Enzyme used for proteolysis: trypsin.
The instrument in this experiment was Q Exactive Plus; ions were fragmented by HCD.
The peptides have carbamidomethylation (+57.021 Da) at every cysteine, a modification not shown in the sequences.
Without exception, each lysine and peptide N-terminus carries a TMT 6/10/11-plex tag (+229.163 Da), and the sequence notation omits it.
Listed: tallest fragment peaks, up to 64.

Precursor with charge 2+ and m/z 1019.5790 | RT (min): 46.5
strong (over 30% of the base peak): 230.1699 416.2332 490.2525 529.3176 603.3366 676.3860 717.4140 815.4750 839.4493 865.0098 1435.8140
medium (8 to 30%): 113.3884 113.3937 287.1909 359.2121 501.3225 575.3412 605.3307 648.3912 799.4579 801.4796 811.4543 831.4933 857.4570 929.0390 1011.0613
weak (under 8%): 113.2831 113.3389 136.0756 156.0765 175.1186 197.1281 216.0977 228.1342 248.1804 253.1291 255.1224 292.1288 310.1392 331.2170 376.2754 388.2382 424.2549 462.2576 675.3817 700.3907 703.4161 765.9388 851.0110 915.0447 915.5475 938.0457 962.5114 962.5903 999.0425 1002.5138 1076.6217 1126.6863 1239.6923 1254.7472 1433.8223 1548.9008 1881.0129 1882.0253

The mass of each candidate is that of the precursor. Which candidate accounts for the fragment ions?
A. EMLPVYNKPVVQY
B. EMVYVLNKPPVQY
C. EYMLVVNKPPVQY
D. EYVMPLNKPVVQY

Answer: A

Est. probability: 0.99
Peaks accounted for: immonium Y at 136.0756, int(PV) at 197.1281, int(VQ) at 228.1342, whole tag at 230.1699, y2-H2O at 292.1288, y2 at 310.1392, a1 at 331.2170, b1 at 359.2121, int(PVVQ) at 424.2549, a2 at 462.2576, b2 at 490.2525, a3 at 575.3412, b3 at 603.3366, y5 at 605.3307, b4 at 700.3907, b8 2+ at 717.4140, b9 2+ at 765.9388, b5 at 799.4579, b10 2+ at 815.4750, int(PVYNK) at 831.4933, b11 2+ at 865.0098, b12 2+ at 929.0390, y6 at 962.5903, p-NH3 2+ at 1011.0613, y7 at 1076.6217, y8 at 1239.6923, b8 at 1433.8223, y10 at 1435.8140, y11 at 1548.9008